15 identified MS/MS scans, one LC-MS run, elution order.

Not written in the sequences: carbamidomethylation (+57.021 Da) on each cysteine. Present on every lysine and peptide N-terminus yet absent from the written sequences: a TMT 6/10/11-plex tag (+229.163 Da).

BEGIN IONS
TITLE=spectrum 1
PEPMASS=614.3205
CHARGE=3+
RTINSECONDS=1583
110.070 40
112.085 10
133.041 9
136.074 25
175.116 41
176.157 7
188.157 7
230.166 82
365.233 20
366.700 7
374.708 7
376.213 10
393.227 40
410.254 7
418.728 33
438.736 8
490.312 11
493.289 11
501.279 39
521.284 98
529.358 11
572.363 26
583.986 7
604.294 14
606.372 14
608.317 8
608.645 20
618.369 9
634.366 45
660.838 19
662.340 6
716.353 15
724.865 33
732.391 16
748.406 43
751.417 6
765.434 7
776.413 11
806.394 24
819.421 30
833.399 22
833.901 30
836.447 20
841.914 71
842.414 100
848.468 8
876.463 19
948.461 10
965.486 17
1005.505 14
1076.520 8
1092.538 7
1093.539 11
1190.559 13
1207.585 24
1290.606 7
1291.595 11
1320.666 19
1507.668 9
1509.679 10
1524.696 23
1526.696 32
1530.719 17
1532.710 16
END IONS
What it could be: {"YQLNQESCGKR": 0.99}
Monoisotopic mass: 1839.9667 Da | Precursor mass error: -14.7 ppm | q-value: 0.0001
Peak annotations: R-NH3 immonium (112.085); C(cam) immonium (133.041); Y immonium (136.074); y1 (175.116); whole tag (230.166); a1 (365.233); y4-NH3^2 (366.700); b1 (393.227); y5^2 (418.728); a2 (493.289); b2 (521.284); y3-NH3 (572.363); y8^2 (604.294); a3 (606.372); p-H2O^3 (608.317); p-NH3^3 (608.645); b3 (634.366); y9^2 (660.838); internal SCGK (662.340); y10-NH3^2 (716.353); y10^2 (724.865); y4-NH3 (732.391); b4 (748.406); y5-NH3 (819.421); y5 (836.447); a5 (848.468); b5 (876.463); y6-NH3 (948.461); y6 (965.486); b6 (1005.505); y7-NH3 (1076.520); b7 (1092.538); y7 (1093.539); y8-NH3 (1190.559); y8 (1207.585); y9 (1320.666)

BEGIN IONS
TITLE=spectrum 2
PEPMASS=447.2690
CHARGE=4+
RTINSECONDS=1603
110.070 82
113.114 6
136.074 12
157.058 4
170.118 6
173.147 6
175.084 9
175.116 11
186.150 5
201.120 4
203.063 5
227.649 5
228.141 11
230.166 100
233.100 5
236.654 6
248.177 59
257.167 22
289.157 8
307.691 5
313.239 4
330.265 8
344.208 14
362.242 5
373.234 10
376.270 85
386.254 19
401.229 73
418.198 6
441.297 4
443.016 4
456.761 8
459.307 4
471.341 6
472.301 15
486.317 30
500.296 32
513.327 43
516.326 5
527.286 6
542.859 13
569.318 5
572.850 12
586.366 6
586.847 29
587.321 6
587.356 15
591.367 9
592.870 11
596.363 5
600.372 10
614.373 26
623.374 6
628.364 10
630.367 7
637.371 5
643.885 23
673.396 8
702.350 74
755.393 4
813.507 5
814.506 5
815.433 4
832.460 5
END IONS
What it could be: {"NGVSDIKTHK": 0.99}
Monoisotopic mass: 1785.0717 Da | Precursor mass error: -13.9 ppm | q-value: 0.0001
Peak annotations: H immonium (110.070); internal SD (203.063); whole tag (230.166); y2^2 (257.167); y3^2 (307.691); b1 (344.208); y5^3 (362.242); a2 (373.234); y1 (376.270); b2 (401.229); internal KT-H2O (441.297); p-NH3^4 (443.016); internal KT (459.307); internal IK (471.341); a3 (472.301); y4^2 (486.317); b3 (500.296); y2 (513.327); y5^2 (542.859); b4-H2O (569.318); internal DIK (586.366); b7^2 (586.847); b4 (587.321); y6-H2O^2 (591.367); y3-H2O (596.363); y6^2 (600.372); y3 (614.373); b8-H2O^2 (628.364); b8^2 (637.371); y7^2 (643.885); internal SDIK (673.396); b5 (702.350); b6 (815.433)

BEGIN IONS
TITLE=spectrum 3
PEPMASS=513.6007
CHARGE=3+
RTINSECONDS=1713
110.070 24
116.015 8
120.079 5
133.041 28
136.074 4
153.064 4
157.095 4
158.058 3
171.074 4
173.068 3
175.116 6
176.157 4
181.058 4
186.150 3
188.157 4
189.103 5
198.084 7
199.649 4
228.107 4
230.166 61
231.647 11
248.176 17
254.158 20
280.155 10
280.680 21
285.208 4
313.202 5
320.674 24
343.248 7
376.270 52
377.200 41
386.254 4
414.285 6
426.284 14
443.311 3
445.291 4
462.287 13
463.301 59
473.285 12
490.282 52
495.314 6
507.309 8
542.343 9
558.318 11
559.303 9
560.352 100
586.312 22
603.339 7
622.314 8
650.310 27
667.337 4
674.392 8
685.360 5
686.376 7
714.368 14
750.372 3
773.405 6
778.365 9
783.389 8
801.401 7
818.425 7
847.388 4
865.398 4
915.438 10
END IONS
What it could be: {"M[Oxidation]LCQSNPSK": 0.99}
Monoisotopic mass: 1537.7998 Da | Precursor mass error: -12.7 ppm | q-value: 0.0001
Peak annotations: C(cam) immonium (133.041); whole tag (230.166); y3^2 (280.680); y1 (376.270); b1 (377.200); b2-CH4SO (426.284); y2-H2O (445.291); a2 (462.287); y2 (463.301); b2 (490.282); y3-H2O (542.343); y3 (560.352); b3-CH4SO (586.312); a3 (622.314); b3 (650.310); y4 (674.392); b4-CH4SO (714.368); a4 (750.372); b4 (778.365); b5-CH4SO (801.401); b5-H2O (847.388); b5 (865.398); b6-CH4SO (915.438)

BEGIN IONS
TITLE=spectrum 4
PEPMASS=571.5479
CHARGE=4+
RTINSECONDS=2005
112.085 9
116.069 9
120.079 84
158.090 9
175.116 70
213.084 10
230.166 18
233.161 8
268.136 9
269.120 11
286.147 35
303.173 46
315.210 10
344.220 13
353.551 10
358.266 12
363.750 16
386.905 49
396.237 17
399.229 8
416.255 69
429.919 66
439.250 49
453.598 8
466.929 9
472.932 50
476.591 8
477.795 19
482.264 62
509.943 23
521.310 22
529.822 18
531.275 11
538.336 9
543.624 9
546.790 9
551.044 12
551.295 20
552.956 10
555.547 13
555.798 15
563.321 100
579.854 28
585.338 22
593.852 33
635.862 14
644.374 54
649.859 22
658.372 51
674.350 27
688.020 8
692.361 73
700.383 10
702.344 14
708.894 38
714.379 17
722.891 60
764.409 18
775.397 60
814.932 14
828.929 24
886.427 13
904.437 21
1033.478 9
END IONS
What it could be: {"RKPMSQEEM[Oxidation]EFIQR": 0.99}
Monoisotopic mass: 2282.1917 Da | Precursor mass error: -12.8 ppm | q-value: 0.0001
Peak annotations: R-NH3 immonium (112.085); F immonium (120.079); y1-NH3 (158.090); y1 (175.116); whole tag (230.166); y2-NH3 (286.147); y2 (303.173); b5^3 (353.551); b2-NH3^2 (363.750); b6^3 (396.237); y3-NH3 (399.229); y3 (416.255); b7^3 (439.250); b4-NH3^2 (477.795); b8^3 (482.264); b5-NH3^2 (521.310); b5^2 (529.822); b9^3 (531.275); p-CH4SO^4 (555.547); p-CH4SO^4+i (555.798); y4 (563.321); b6-NH3^2 (585.338); b6^2 (593.852); b7-NH3^2 (649.859); b7^2 (658.372); y5-H2O (674.350); y5 (692.361); b8-NH3^2 (714.379); b8^2 (722.891); y6-CH4SO (775.397); y7-CH4SO (904.437); y8-CH4SO (1033.478)

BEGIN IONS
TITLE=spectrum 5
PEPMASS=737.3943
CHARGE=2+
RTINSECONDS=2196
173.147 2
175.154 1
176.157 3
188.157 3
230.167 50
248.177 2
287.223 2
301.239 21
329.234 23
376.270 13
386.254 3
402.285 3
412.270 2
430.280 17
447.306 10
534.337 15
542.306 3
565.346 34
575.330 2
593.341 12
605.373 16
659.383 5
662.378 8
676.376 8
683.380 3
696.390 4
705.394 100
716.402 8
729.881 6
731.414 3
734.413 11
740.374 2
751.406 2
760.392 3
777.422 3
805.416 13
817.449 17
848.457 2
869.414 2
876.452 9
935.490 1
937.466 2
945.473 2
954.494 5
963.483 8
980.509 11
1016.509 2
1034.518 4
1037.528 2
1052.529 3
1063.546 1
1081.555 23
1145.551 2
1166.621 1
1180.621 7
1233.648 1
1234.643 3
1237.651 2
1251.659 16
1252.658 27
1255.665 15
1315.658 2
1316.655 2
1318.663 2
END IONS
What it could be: {"VTYM[Oxidation]EASAK": 0.99}
Monoisotopic mass: 1472.7951 Da | Precursor mass error: -14.2 ppm | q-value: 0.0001
Peak annotations: whole tag (230.167); a1 (301.239); b1 (329.234); y1 (376.270); a2 (402.285); b2-H2O (412.270); b2 (430.280); y2 (447.306); y3 (534.337); a3 (565.346); b3-H2O (575.330); b3 (593.341); y4 (605.373); b4-CH4SO (676.376); p-CH4SO^2 (705.394); y5-H2O (716.402); y5 (734.413); b4 (740.374); b5-CH4SO (805.416); y6-CH4SO (817.449); b5 (869.414); b6-CH4SO (876.452); b7-CH4SO (963.483); y7-CH4SO (980.509); b8-CH4SO (1034.518); y8-CH4SO (1081.555); y8 (1145.551)

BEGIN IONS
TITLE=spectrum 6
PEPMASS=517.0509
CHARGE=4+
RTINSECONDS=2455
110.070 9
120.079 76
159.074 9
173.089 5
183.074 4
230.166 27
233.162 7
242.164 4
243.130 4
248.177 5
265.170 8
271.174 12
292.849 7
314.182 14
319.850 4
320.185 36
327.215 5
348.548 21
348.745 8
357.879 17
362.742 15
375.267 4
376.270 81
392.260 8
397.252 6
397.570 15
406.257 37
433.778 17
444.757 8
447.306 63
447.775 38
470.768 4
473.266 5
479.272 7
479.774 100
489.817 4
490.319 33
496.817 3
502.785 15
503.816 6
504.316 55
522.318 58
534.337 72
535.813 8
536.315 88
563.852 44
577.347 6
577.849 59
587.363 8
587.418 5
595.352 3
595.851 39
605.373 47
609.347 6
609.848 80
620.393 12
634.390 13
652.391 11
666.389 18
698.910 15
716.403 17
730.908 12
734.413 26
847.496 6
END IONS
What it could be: {"KHSM[Oxidation]LFIEASAK": 0.99}
Monoisotopic mass: 2064.2010 Da | Precursor mass error: -12.8 ppm | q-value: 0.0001
Peak annotations: H immonium (110.070); F immonium (120.079); internal AS (159.074); whole tag (230.166); b2^3 (242.164); internal IE (243.130); b3^3 (271.174); b4^3 (320.185); b5^3 (357.879); b2^2 (362.742); y1 (376.270); b3-H2O^2 (397.252); b3^2 (406.257); y2 (447.306); b4-H2O^2 (470.768); b4^2 (479.774); y3 (534.337); b5^2 (536.315); y4-H2O (587.363); b1 (587.418); y4 (605.373); b6^2 (609.848); b7^2 (666.389); y5-H2O (716.403); b8^2 (730.908); y5 (734.413); y6 (847.496)

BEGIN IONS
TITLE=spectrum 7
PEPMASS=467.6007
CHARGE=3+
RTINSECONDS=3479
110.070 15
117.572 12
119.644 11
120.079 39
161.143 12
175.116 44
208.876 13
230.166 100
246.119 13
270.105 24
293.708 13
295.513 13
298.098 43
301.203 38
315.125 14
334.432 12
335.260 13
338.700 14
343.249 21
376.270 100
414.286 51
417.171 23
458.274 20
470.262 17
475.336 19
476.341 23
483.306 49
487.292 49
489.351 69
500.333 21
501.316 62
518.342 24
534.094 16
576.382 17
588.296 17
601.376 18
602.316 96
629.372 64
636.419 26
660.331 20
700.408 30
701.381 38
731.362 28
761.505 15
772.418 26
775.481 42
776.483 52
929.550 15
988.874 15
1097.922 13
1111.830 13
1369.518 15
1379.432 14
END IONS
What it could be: {"AISQAVDQALR": 0.99}
Monoisotopic mass: 1399.7986 Da | Precursor mass error: -13.1 ppm | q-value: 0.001
Peak annotations: y1 (175.116); whole tag (230.166); b1 (301.203); internal DQA (315.125); b2 (414.286); y4-NH3 (470.262); b3-H2O (483.306); y4 (487.292); b3 (501.316); a4 (601.376); y5 (602.316); b4 (629.372); b5 (700.408); y6 (701.381); y7 (772.418)

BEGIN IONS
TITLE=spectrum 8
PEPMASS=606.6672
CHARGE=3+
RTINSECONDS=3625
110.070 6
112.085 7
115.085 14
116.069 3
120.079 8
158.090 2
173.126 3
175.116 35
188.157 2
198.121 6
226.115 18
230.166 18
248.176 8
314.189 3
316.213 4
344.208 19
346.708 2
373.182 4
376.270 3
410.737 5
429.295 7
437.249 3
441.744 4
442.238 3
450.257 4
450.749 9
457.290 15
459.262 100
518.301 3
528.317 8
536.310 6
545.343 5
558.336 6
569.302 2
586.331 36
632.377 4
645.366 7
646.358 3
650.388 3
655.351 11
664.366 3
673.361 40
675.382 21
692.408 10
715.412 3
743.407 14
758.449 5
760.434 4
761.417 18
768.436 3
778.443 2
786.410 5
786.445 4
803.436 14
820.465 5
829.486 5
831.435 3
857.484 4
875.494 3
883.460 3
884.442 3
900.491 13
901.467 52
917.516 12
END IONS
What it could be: {"NLESIDPQFTIRR": 0.99}
Monoisotopic mass: 1816.9998 Da | Precursor mass error: -11.0 ppm | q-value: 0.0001
Peak annotations: R-NH3 immonium (112.085); F immonium (120.079); y1-NH3 (158.090); y1 (175.116); internal PQ-CO (198.121); internal PQ (226.115); whole tag (230.166); y2-NH3 (314.189); a1 (316.213); b1 (344.208); y5^2 (346.708); internal PQF (373.182); y6^2 (410.737); a2 (429.295); y7-H2O^2 (450.257); y7-NH3^2 (450.749); b2 (457.290); y7^2 (459.262); internal FTIR (518.301); y4-NH3 (528.317); y4 (545.343); a3 (558.336); b3-NH3 (569.302); b3 (586.331); a4 (645.366); b4-H2O (655.351); b4 (673.361); y5-NH3 (675.382); y5 (692.408); internal PQFTIR (743.407); a5 (758.449); b5-H2O (768.436); b5 (786.445); y6-NH3 (803.436); y6 (820.465); b6-H2O (883.460); b6-NH3 (884.442); y7-NH3 (900.491); b6 (901.467); y7 (917.516)

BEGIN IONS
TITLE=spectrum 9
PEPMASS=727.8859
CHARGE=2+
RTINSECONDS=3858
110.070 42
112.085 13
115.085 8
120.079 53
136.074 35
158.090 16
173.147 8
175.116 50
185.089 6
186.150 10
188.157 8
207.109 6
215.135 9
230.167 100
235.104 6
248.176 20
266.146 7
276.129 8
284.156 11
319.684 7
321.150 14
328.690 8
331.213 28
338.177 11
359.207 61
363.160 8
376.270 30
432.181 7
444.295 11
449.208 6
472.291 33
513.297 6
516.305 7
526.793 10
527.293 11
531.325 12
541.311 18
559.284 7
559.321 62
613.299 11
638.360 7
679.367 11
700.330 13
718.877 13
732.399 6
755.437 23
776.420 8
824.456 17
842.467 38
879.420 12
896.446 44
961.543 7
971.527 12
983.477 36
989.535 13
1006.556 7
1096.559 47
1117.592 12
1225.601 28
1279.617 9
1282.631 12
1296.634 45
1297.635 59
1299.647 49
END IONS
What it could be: {"ELSPVSFQYR": 0.99}
Monoisotopic mass: 1453.7768 Da | Precursor mass error: -13.4 ppm | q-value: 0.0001
Peak annotations: R-NH3 immonium (112.085); F immonium (120.079); Y immonium (136.074); y1-NH3 (158.090); y1 (175.116); internal SP (185.089); internal SF-CO (207.109); whole tag (230.167); internal SF (235.104); internal SPV-H2O (266.146); internal FQ (276.129); internal SPV (284.156); y2-NH3 (321.150); a1 (331.213); y2 (338.177); b1 (359.207); internal SFQ (363.160); a2 (444.295); y3-NH3 (449.208); b2 (472.291); a3 (531.325); b3-H2O (541.311); b3 (559.321); y4 (613.299); b4-H2O (638.360); y5 (700.330); p-H2O^2 (718.877); b5 (755.437); b6-H2O (824.456); b6 (842.467); y7-NH3 (879.420); y7 (896.446); a7 (961.543); b7-H2O (971.527); y8 (983.477); b7 (989.535); y9 (1096.559); b8 (1117.592)

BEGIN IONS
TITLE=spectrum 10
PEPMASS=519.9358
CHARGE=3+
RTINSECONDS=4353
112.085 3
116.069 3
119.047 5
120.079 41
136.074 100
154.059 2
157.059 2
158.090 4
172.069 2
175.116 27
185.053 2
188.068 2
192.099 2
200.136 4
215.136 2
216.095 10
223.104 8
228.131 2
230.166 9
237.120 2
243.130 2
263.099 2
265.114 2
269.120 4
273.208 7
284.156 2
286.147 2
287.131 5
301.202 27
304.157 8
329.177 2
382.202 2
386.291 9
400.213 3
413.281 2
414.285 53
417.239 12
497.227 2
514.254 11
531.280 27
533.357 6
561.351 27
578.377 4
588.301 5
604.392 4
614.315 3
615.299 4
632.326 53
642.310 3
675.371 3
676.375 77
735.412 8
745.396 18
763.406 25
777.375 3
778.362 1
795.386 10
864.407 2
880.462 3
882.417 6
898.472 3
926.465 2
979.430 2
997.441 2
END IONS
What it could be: {"ALFDSYTNLER": 0.99}
Monoisotopic mass: 1556.8038 Da | Precursor mass error: -11.7 ppm | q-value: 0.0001
Peak annotations: R-NH3 immonium (112.085); F immonium (120.079); Y immonium (136.074); y1-NH3 (158.090); y1 (175.116); internal NL-CO (200.136); internal LE-CO (215.136); internal TN (216.095); internal NL (228.131); whole tag (230.166); internal YT-CO (237.120); internal LE (243.130); internal FD (263.099); internal YT (265.114); a1 (273.208); y2-H2O (286.147); y2-NH3 (287.131); b1 (301.202); y2 (304.157); internal TNL (329.177); a2 (386.291); y3-NH3 (400.213); b2 (414.285); y3 (417.239); y4-NH3 (514.254); y4 (531.280); a3 (533.357); b3 (561.351); y5-H2O (614.315); y5-NH3 (615.299); y5 (632.326); b4 (676.375); a5 (735.412); b5-H2O (745.396); b5 (763.406); y6-H2O (777.375); y6-NH3 (778.362); y6 (795.386); y7-H2O (864.407); y7 (882.417); a6 (898.472); b6 (926.465); y8-H2O (979.430); y8 (997.441)

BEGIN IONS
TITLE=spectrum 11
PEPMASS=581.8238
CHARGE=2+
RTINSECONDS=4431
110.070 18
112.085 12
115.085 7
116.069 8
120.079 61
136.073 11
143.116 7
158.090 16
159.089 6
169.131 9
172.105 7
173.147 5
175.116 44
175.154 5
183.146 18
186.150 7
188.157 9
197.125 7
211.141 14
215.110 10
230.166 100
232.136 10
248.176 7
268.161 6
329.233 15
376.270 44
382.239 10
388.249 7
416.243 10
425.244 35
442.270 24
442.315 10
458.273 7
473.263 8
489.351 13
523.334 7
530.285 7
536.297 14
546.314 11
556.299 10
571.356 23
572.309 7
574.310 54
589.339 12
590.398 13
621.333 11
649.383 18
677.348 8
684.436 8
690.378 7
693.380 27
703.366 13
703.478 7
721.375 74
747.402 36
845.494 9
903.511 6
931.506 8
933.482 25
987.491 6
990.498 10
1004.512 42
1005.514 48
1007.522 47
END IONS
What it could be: {"WGTFPLGR": 0.99}
Monoisotopic mass: 1161.6498 Da | Precursor mass error: -14.4 ppm | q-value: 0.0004
Peak annotations: R-NH3 immonium (112.085); F immonium (120.079); y1-NH3 (158.090); W immonium (159.089); y1 (175.116); y2-NH3 (215.110); whole tag (230.166); y2 (232.136); internal PLG (268.161); a1 (388.249); b1 (416.243); y4-NH3 (425.244); y4 (442.270); b2 (473.263); a3 (546.314); b3-H2O (556.299); y5-NH3 (572.309); b3 (574.310); y5 (589.339); y6 (690.378); a4 (693.380); b4-H2O (703.366); b4 (721.375); y7 (747.402); a6 (903.511); b6 (931.506)

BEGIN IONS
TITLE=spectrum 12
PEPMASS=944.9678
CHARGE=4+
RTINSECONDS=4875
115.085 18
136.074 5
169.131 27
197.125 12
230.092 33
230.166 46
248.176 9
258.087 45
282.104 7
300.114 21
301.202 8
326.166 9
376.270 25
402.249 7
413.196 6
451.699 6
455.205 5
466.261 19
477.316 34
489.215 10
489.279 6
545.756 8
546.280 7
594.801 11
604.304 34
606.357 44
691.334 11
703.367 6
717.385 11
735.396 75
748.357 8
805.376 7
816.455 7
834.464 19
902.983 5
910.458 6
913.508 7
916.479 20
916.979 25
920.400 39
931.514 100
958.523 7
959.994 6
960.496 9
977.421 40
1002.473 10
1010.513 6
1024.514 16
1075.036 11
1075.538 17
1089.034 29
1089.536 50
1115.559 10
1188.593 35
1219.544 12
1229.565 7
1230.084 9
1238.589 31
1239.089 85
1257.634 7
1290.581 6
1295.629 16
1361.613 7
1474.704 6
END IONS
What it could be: {"ATSDSGGDGLEAALKSEEPSDLPCPVEETK": 0.99}
Monoisotopic mass: 3775.8918 Da | Precursor mass error: -13.2 ppm | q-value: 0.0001
Peak annotations: internal PV-CO (169.131); internal PV (197.125); internal PC-CO (230.092); whole tag (230.166); internal PC (258.087); internal PSD-H2O (282.104); internal PSD (300.114); b1 (301.202); internal DLP (326.166); y1 (376.270); b2 (402.249); internal PSDL (413.196); internal PVEE (455.205); y6^2 (466.261); y2 (477.316); b3 (489.279); y7^2 (546.280); y8^2 (594.801); b4 (604.304); y3 (606.357); b5 (691.334); internal KSEE (703.367); y4-H2O (717.385); y4 (735.396); b6 (748.357); b7 (805.376); y5-H2O (816.455); y5 (834.464); y6-H2O (913.508); b15^2 (916.479); b15^2+i (916.979); b8 (920.400); y6 (931.514); b16^2 (959.994); b16^2+i (960.496); b9 (977.421); b17^2 (1024.514); b18^2 (1089.034); b18^2+i (1089.536); y8 (1188.593); b11 (1219.544); b21-NH3^2 (1230.084); b21^2 (1238.589); b21^2+i (1239.089); b12 (1290.581); b13 (1361.613); b14 (1474.704)

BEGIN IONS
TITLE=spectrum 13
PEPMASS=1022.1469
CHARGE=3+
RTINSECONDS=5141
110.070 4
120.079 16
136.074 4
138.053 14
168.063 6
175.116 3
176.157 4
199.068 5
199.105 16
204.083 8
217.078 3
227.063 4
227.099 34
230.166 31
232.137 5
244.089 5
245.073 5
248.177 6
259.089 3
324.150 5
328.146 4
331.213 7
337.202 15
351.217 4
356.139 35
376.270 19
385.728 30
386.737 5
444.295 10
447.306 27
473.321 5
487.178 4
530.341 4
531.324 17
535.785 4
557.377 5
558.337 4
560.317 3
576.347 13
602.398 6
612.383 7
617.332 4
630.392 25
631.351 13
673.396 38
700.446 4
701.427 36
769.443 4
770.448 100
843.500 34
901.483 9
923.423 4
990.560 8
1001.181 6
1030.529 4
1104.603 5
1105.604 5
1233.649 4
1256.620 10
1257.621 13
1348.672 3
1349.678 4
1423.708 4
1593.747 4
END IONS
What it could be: {"TLSVAAAFNEDEDSEPEEMPPEAK": 0.99}
Monoisotopic mass: 3063.4636 Da | Precursor mass error: -14.6 ppm | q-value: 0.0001
Peak annotations: F immonium (120.079); internal SE-H2O (199.068); internal EP-CO (199.105); internal SE (217.078); internal ED-H2O (227.063); internal EP (227.099); whole tag (230.166); internal NE (244.089); internal ED (245.073); internal EE (259.089); internal PPE (324.150); b1 (331.213); y4^2 (337.202); internal EPE (356.139); y1 (376.270); y5^2 (385.728); b2 (444.295); y2 (447.306); internal PEEM (487.178); b3 (531.324); y3-H2O (558.337); y3 (576.347); a4 (602.398); b4-H2O (612.383); b4 (630.392); y4 (673.396); b5 (701.427); y5 (770.448); b7 (843.500); y6 (901.483); b8 (990.560); y7 (1030.529); b9 (1104.603); b9+i (1105.604); b10 (1233.649); y9 (1256.620); y9+i (1257.621); b11 (1348.672); b11+i (1349.678)

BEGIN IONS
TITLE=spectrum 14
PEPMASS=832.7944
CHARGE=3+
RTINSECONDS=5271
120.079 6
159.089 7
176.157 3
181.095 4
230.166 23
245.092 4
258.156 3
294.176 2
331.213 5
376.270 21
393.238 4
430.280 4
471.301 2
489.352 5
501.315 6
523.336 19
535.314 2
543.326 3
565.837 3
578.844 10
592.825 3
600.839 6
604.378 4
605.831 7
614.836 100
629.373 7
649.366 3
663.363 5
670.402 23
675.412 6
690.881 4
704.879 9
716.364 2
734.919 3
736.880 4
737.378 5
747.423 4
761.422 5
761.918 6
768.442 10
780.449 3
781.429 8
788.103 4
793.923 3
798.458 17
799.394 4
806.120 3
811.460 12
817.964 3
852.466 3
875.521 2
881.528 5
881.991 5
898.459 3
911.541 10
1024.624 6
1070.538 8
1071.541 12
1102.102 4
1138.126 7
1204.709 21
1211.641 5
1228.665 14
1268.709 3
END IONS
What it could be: {"TVAQRLNTDPM[Oxidation]LLQFFK": 0.99}
Monoisotopic mass: 2495.3976 Da | Precursor mass error: -14.5 ppm | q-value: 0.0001
Peak annotations: F immonium (120.079); whole tag (230.166); internal PM[Oxidation] (245.092); b1 (331.213); y1 (376.270); b5^2 (393.238); b2 (430.280); b3 (501.315); y2 (523.336); b9-H2O^2 (605.831); b9^2 (614.836); b4 (629.373); b10^2 (663.363); y3 (670.402); b11^2 (736.880); b11^2+i (737.378); b5-NH3 (768.442); y4-H2O (780.449); y4-NH3 (781.429); y4 (798.458); p-CH4SO^3 (811.460); b6-NH3 (881.528); y5 (911.541); y6 (1024.624); y8-CH4SO (1204.709); b9-NH3 (1211.641); b9 (1228.665); y8 (1268.709)

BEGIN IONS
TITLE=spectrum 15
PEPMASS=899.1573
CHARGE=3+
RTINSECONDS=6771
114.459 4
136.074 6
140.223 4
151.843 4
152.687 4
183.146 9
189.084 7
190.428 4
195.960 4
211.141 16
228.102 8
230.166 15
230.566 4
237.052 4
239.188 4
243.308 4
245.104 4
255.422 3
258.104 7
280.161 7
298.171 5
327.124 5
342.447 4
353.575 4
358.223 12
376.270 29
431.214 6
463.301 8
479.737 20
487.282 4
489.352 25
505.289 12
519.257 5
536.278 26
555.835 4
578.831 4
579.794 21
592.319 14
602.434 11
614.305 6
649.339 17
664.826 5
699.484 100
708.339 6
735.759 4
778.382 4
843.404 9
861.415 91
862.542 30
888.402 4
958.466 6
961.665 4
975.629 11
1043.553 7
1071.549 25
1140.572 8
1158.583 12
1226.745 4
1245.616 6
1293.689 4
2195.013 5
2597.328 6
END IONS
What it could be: {"QFSGPDPLSSTSSSLLYPLIK": 0.99}
Monoisotopic mass: 2694.4886 Da | Precursor mass error: -14.3 ppm | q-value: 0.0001
Peak annotations: Y immonium (136.074); internal PL-CO (183.146); internal ST (189.084); internal PL (211.141); whole tag (230.166); internal PLS-H2O (280.161); internal PLS (298.171); b1 (358.223); y1 (376.270); b2-H2O (487.282); y2 (489.352); b2 (505.289); b3 (592.319); y3 (602.434); b4 (649.339); y4 (699.484); b6-H2O (843.404); b6 (861.415); y5 (862.542); b7 (958.466); y6 (975.629); a8 (1043.553); b8 (1071.549); b9-H2O (1140.572); b9 (1158.583); b10 (1245.616)

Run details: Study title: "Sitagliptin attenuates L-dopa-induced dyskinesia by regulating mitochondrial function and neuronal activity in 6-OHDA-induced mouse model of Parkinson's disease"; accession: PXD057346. Sample species: Mus musculus. Sample details: run type: fraction series; material: striatum; mixed conditions: vehicle + L-dopa and sitagliptin + L-dopa; fraction: fraction 01. Enzyme: trypsin. Spectra were acquired by HCD fragmentation; the instrument was Orbitrap Exploris 240.